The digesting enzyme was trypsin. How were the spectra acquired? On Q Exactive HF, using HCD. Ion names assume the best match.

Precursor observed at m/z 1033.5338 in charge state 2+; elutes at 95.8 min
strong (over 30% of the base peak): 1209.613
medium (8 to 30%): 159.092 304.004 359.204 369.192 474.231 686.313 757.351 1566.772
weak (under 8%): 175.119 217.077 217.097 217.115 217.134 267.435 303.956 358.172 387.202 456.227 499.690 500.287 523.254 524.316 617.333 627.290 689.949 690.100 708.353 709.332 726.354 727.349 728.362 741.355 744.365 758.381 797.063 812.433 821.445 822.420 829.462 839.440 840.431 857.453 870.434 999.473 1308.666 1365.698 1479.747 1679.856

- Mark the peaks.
  159.092  Imm-W
175.119  y(1)
358.172  internal SNGV
359.204  y(3)
369.192  b(3)-18
387.202  b(3)
456.227  y(4)-18
474.231  y(4)
500.287  b(4)
686.313  y(6)
741.355  b(7)-17
757.351  y(7)
758.381  b(7)
829.462  a(8)
839.440  b(8)-18
840.431  y(16)^2
857.453  b(8)
870.434  y(8)
999.473  y(9)
1209.613  y(11)
1308.666  y(12)
1365.698  y(13)
1479.747  y(14)
1566.772  y(15)
1679.856  y(16)

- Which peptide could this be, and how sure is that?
  ISWLSNGVPIEIAPDDPSR
Assignment confidence: confident, 99%

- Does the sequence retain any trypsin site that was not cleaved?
  Missed cleavages: none.

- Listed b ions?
  b3, b4, b7 and b8.